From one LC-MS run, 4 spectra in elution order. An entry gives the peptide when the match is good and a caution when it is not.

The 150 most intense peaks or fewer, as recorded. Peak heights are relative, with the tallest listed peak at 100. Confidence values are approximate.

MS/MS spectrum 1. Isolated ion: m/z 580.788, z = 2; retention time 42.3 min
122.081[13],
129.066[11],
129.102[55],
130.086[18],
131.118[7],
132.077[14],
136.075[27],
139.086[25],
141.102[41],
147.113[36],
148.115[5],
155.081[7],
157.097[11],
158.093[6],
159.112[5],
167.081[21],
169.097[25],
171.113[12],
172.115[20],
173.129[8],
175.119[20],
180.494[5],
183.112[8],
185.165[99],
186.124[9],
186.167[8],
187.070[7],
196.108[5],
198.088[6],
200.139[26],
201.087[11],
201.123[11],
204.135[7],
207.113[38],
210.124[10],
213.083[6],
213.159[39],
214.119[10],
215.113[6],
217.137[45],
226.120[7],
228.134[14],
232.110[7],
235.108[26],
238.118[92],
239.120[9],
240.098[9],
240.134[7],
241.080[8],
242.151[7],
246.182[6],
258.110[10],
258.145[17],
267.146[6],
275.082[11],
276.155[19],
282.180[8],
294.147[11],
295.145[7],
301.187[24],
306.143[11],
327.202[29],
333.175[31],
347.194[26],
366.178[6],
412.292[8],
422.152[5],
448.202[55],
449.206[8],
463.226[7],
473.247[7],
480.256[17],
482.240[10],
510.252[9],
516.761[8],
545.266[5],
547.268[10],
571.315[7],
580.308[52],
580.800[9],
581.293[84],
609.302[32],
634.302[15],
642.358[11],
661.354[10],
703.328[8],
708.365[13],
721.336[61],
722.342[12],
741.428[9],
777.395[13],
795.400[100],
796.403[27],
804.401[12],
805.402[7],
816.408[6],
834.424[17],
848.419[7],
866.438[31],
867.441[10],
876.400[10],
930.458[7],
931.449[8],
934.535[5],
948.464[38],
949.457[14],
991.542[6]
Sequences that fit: {"AGS(-h2o)PASVETFGR": "good, 85%"}
Calculated monoisotopic mass: 1159.5622 Da
Identified fragments:
- 129.066: b(2)+
- 158.093: y(1)-NH3+
- 175.119: y(1)+
- 198.088: b(3)+
- 215.113: y(2)-NH3+
- 267.146: a(4)+
- 295.145: b(4)+
- 366.178: b(5)+
- 463.226: y(4)-NH3+
- 473.247: y(9)-H2O++
- 480.256: y(4)+
- 516.761: y(10)++
- 545.266: y(11)++
- 609.302: y(5)+
- 708.365: y(6)+
- 777.395: y(7)-H2O+
- 795.400: y(7)+
- 796.403: y(7)+ 13C
- 848.419: y(8)-H2O+
- 866.438: y(8)+
- 867.441: y(8)+ 13C

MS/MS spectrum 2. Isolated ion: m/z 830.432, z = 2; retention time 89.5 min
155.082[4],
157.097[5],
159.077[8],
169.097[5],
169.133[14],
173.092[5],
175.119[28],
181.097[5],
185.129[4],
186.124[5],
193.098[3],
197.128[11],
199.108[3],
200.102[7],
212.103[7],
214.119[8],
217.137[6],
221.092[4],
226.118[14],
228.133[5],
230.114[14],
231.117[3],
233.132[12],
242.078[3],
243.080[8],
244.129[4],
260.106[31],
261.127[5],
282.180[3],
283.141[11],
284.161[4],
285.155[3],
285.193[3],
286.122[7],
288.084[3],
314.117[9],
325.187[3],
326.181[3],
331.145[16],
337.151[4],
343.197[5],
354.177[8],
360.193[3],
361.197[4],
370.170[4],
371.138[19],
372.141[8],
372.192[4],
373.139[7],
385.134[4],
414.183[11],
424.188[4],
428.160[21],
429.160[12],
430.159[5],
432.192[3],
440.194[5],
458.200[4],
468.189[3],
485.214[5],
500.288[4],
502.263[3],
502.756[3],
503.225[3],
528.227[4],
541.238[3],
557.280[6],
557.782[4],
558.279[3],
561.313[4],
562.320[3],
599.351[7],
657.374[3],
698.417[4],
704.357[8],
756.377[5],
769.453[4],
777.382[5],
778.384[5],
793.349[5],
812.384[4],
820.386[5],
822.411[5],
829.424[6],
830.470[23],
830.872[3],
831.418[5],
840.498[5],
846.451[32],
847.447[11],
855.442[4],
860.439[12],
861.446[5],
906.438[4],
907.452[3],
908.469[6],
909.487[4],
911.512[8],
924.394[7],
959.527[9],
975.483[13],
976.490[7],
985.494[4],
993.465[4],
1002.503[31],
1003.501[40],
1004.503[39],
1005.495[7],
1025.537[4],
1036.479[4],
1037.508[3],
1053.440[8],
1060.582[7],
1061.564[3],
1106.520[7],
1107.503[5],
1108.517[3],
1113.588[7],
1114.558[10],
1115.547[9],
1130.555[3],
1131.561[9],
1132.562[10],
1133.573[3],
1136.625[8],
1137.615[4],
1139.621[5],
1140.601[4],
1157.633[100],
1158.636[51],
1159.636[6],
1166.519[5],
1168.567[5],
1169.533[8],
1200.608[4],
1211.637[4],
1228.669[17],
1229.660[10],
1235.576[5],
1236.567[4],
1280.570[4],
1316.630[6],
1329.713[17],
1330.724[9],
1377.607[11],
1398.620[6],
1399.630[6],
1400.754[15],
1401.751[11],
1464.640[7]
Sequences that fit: {"MQATAPTLPTC(cam)VTLR": "firm, 99%"}
Calculated monoisotopic mass: 1658.8484 Da
Peptide ends: one end was not made by the enzyme
Identified fragments:
- 175.119: y(1)+
- 226.118: int(ATA-H2O)
- 243.080: b(2)-NH3+
- 244.129: int(ATA)
- 260.106: b(2)+
- 314.117: b(3)-NH3+
- 331.145: b(3)+
- 414.183: b(4)-H2O+
- 432.192: b(4)+
- 485.214: b(5)-H2O+
- 503.225: b(5)+
- 846.451: y(7)+
- 847.447: y(7)+ 13C
- 959.527: y(8)+
- 1060.582: y(9)+
- 1139.621: y(10)-H2O+
- 1140.601: y(10)-NH3+
- 1157.633: y(10)+
- 1158.636: y(10)+ 13C
- 1159.636: y(10)+ 13C2
- 1211.637: y(11)-NH3+
- 1228.669: y(11)+
- 1329.713: y(12)+
- 1330.724: y(12)+ 13C
- 1400.754: y(13)+
- 1401.751: y(13)+ 13C

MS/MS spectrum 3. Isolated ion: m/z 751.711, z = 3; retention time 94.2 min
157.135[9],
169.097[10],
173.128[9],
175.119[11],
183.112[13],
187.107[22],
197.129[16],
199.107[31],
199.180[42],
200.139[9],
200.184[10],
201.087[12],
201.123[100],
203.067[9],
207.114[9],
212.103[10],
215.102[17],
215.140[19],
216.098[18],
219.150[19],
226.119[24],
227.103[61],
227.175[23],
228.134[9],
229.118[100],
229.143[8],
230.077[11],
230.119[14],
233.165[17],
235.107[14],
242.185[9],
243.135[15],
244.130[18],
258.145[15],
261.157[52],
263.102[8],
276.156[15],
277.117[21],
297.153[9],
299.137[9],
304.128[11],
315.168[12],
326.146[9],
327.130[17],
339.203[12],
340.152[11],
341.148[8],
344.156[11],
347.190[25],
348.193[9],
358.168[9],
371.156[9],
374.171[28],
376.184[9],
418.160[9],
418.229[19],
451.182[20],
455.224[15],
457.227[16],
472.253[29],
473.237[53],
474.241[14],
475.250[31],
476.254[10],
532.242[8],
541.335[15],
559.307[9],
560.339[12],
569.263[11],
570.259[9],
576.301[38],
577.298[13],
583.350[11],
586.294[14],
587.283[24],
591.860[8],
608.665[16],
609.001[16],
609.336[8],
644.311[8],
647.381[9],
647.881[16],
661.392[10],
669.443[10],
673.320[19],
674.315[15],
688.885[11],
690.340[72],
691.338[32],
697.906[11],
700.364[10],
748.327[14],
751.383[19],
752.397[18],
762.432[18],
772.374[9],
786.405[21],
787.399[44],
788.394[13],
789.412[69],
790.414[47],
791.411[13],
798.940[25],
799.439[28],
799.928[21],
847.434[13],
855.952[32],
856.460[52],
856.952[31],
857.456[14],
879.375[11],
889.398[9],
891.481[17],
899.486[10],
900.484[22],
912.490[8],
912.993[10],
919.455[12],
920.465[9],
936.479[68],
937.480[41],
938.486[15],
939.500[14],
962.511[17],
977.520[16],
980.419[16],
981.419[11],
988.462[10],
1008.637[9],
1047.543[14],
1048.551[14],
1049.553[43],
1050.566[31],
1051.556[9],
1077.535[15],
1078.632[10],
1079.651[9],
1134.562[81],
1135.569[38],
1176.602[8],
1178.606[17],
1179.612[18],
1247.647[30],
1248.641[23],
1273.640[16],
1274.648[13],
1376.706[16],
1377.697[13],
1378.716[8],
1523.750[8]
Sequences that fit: {"VEIDVSSFEIGDAETTKEVK(cam)": "tentative, 45%", "VEIDVSSFEIGDAETTK(cam)EVK": "speculative, 30%"}
The fragments leave the site open.
Identified fragments for the first candidate:
- 187.107: y(1)-NH3+
- 201.123: a(2)+
- 229.118: b(2)+
- 230.119: b(2)+ 13C
- 451.182: int(SSFE)
- 457.227: b(4)+
- 560.339: y(4)+
- 661.392: y(5)+
- 762.432: y(6)+
- 891.481: y(7)+
- 962.511: y(8)+
- 988.462: b(9)-H2O+
- 1077.535: y(9)+
- 1134.562: y(10)+
- 1135.569: y(10)+ 13C
- 1247.647: y(11)+
- 1248.641: y(11)+ 13C
- 1376.706: y(12)+
- 1377.697: y(12)+ 13C
- 1523.750: y(13)+

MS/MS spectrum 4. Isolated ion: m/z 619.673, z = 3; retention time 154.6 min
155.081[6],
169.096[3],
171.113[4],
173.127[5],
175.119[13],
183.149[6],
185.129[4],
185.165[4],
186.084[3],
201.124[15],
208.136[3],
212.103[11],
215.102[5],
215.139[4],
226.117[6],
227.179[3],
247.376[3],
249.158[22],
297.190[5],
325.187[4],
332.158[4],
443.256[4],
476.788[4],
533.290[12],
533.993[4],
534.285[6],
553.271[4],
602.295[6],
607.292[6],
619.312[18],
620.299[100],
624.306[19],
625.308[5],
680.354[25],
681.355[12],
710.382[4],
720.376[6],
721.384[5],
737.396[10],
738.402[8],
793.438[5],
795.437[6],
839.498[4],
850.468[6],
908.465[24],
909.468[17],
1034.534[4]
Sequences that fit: {"NPNVQAILVN(deam)IFGGIMR": "good, 90%"}
Calculated monoisotopic mass: 1855.9978 Da
Identified fragments:
- 171.113: int(GI)
- 175.119: y(1)+
- 185.129: int(AI)
- 212.103: b(2)+
- 215.102: int(VN(deam))
- 533.290: y(5)+
- 553.271: b(5)+
- 624.306: b(6)+
- 625.308: b(6)+ 13C
- 680.354: y(6)+
- 681.355: y(6)+ 13C
- 737.396: b(7)+
- 738.402: b(7)+ 13C
- 793.438: y(7)+
- 850.468: b(8)+
- 908.465: y(8)+
- 909.468: y(8)+ 13C

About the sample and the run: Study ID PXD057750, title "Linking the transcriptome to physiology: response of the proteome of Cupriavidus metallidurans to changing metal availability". The specimen is from Cupriavidus metallidurans CH34. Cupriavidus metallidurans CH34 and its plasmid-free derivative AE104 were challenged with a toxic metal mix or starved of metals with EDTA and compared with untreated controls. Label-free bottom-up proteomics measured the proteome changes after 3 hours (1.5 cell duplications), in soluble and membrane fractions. Experimental condition: medium: Tris-buffered mineral salt medium with sodium gluconate. The proteins underwent trypsin digestion. Note that the data were acquired on Orbitrap Exploris 480 with HCD fragmentation.